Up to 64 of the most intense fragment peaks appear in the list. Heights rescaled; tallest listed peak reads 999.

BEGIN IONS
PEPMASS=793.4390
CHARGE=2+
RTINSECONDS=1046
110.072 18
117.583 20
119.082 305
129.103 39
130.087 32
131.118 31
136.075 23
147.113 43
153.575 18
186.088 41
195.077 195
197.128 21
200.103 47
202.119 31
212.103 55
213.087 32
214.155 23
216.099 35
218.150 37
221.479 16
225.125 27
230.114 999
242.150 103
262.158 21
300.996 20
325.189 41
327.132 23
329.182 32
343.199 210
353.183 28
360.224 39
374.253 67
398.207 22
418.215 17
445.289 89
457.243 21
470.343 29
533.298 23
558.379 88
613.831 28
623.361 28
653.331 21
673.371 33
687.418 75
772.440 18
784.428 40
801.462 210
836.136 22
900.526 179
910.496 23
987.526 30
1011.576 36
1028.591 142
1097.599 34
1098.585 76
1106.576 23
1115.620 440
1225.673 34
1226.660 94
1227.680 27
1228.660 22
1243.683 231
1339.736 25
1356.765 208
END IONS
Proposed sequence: TQLQSQVNELARAK, probability 0.99
Formula: C66H116N22O23; Precursor error: +3.2 ppm; Observed mass: 1584.863 Da
Identified fragments: y1-H2O at 129.103; y1-NH3 at 130.087; y1 at 147.113; a2 at 202.119; b2-H2O at 212.103; b2-NH3 at 213.087; int QL-CO at 214.155; int QS at 216.099; y2 at 218.150; b2 at 230.114; int QL at 242.150; b3-H2O at 325.189; int LQS at 329.182; b3 at 343.199; y3 at 374.253; y4 at 445.289; int QLQS at 457.243; y5 at 558.379; y11-NH3^2+ at 613.831; y6 at 687.418; p-H2O^2+ at 784.428; y7 at 801.462; y8 at 900.526; y9-NH3 at 1011.576; y9 at 1028.591; y10-H2O at 1097.599; y10-NH3 at 1098.585; y10 at 1115.620; y11-H2O at 1225.673; y11-NH3 at 1226.660; y11 at 1243.683; y12-NH3 at 1339.736; y12 at 1356.765

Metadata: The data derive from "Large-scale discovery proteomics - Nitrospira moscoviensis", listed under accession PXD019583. Organism: Nitrospira moscoviensis. Sample conditions: strain: M-1; genome: NZ_CP011801.1; material: cells; medium: NOB mineral salts medium with nitrite; setting: membrane bioreactor, steady state; extract: membrane protein fraction (DDM solubilised). Digested with trypsin. Instrument of acquisition: Q Exactive.